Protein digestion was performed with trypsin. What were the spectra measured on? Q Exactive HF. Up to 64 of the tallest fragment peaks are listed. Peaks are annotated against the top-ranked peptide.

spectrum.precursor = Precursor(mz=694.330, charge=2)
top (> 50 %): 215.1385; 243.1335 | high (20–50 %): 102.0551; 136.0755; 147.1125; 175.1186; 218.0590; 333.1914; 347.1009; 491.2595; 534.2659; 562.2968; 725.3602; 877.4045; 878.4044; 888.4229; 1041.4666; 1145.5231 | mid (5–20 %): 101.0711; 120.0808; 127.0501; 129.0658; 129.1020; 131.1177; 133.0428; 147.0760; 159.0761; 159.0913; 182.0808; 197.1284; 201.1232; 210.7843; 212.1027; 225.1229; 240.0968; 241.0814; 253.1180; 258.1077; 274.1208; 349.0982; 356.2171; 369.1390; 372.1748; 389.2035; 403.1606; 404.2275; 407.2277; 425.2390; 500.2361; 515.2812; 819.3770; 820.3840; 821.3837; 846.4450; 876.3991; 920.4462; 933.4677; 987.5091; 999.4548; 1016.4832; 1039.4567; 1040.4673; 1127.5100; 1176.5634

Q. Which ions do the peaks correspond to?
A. {"a2": 215.1385, "b2": 243.1335, "immonium Y": 136.0755, "y6": 725.3602, "y7": 888.4229, "y5": 562.2968, "y2": 333.1914, "y4": 491.2595, "y1": 147.1125, "y9": 1145.5231, "immonium E": 102.0551, "y1-18": 129.1020, "immonium Q": 101.0711, "internal-EQ-18": 240.0968, "immonium W": 159.0913, "internal-EQ": 258.1077, "y3": 404.2275, "b3": 372.1748, "y8-17": 999.4548, "y8": 1016.4832, "internal-AS": 159.0761, "b4": 500.2361, "y9-18": 1127.5100, "b2-18": 225.1229}

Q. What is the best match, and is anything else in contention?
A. LEEQYYASAWK - 99%

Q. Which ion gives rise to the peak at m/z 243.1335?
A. That's b2 at m/z 243.1335, in other words the first 2 residues (LE), charge 1+.